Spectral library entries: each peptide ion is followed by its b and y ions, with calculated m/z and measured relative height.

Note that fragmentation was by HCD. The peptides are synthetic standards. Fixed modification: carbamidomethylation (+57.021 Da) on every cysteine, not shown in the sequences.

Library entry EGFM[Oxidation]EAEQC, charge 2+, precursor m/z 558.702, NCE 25
179.0485 100 y1
307.1071 18 y2
334.1397 4 b3
481.1751 13 b4
507.1868 4 y4
610.2177 12 b5
636.2294 6 y5
681.2549 23 b6
810.2974 19 b7
938.3560 17 b8

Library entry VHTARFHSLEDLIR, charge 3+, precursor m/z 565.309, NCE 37
175.1190 38 y1
237.1346 40 b2
288.2030 5 y2
338.1823 3 b3
401.2871 34 y3
425.2275 1 b7^2+
491.7694 5 y8^2+
516.3140 10 y4
565.3036 21 y9^2+
643.3542 2 y10^2+
645.3566 18 y5
647.3204 3 b11^2+
678.8727 23 y11^2+
712.3889 6 b6
729.3966 100 y12^2+
758.4407 13 y6
797.9261 11 y13^2+
845.4727 27 y7
982.5316 8 y8
1129.6000 7 y9

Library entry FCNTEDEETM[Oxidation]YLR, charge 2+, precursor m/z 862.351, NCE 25
175.1190 22 y1
288.2030 14 y2
308.1064 100 b2
422.1493 21 b3
451.2664 22 y3
523.1970 22 b4
598.3018 16 y4
601.2557 1 y9^2+
651.7795 2 y10^2+
652.2396 13 b5
699.3494 34 y5
708.8010 5 y11^2+
767.2665 10 b6
788.8163 24 y12^2+
828.3920 33 y6
896.3091 4 b7
957.4346 28 y7
1025.3517 4 b8
1072.4615 69 y8
1126.3993 2 b9
1201.5042 47 y9
1273.4347 2 b10
1302.5519 38 y10
1416.5947 75 y11
1436.4980 1 b11
1549.5822 3 b12
1576.6254 1 y12

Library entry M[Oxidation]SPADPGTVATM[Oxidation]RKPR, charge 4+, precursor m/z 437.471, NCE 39
175.1190 66 y1
186.1274 10 y4^3+
235.0747 84 b2
272.1717 44 y2
278.6875 12 y4^2+
332.1275 12 b3
352.2052 8 y5^2+
400.2667 41 y3
402.7291 19 y6^2+
403.1646 41 b4
410.5643 5 y11^3+
438.2476 100 y7^2+
487.7818 57 y8^2+
518.1915 98 b5
538.3057 43 y9^2+
556.3678 4 y4
566.8164 66 y10^2+
615.3428 36 y11^2+
672.2657 8 b7

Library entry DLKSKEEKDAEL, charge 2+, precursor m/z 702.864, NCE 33
229.1183 12 b2
261.1445 12 y2
357.2133 11 b3
444.2453 8 b4
537.2773 16 b9^2+
572.7958 34 b10^2+
575.3035 11 y5
588.8090 49 y10^2+
637.3171 100 b11^2+
645.3510 44 y11^2+
704.3461 13 y6
830.4254 9 b7
833.3887 20 y7
961.4836 21 y8
1048.5157 43 y9

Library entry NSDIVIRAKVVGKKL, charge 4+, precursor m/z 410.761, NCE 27
132.1019 38 y1
202.0822 8 b2
260.1969 14 y2
272.6945 5 y5^2+
322.2287 7 y6^2+
333.5659 6 y9^3+
371.2607 26 y10^3+
404.2834 100 y11^3+
418.2506 6 b12^3+
441.9781 63 y12^3+
445.3133 20 y4
480.3204 30 y13^3+
499.8453 8 y9^2+
509.3311 36 y14^3+
544.3817 17 y5
556.3873 34 y10^2+
598.3615 7 b11^2+
605.9215 64 y11^2+
643.4501 8 y6
662.4636 10 y12^2+
719.9771 3 y13^2+

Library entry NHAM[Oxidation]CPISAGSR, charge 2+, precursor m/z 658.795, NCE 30
175.1190 5 y1
252.1091 100 b2
319.1725 8 y3
323.1462 37 b3
390.2096 8 y4
470.1816 11 b4
477.2416 12 y5
601.7739 47 y11^2+
630.2123 8 b5
687.3784 44 y7
840.3491 3 b7
847.4091 32 y8
994.4445 37 y9
1065.4816 70 y10